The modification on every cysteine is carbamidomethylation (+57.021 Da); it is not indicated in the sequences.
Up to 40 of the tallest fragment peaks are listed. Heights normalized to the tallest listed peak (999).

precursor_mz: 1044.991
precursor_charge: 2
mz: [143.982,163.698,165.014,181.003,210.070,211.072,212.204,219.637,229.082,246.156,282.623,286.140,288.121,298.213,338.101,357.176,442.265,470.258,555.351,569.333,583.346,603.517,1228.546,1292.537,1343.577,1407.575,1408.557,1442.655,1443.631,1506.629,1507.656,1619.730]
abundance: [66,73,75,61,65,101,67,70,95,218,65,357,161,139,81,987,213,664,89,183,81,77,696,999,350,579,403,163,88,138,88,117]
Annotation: y2 +AR (246.156); y12 (1292.537); y13 +D (1407.575); y14 +V (1506.629); y15 +L (1619.730); b3 +IGD (286.140); b4 +A (357.176); b5 +I (470.258); b6 +L (583.346); y12-CH4SO (1228.546); y13-CH4SO (1343.577); a5 (442.265); a6 (555.351); int AIL (298.213)
Hits:
1. IGDAILVDPTAEEEGAM[Oxidation]DAR, probability 90%
Molecular formula: C86H141N23O35S
Share of listed intensity explained: 74%
Backbone bonds with an ion: 7 of 19
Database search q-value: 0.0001
Protein's organism: Nitrososphaera viennensis

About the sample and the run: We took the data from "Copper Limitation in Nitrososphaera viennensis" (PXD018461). The material is from Nitrososphaera viennensis EN76. Sample details: strain: EN76; material: cells; treatment: copper limitation (TETA chelator); time: 13 days; extract: TRIzol protein extract. The protease here was trypsin. Mass spectrometer used: Q Exactive Plus. Peaks come from MaxQuant's processed lists, in which most multiply charged fragments are given as 1+.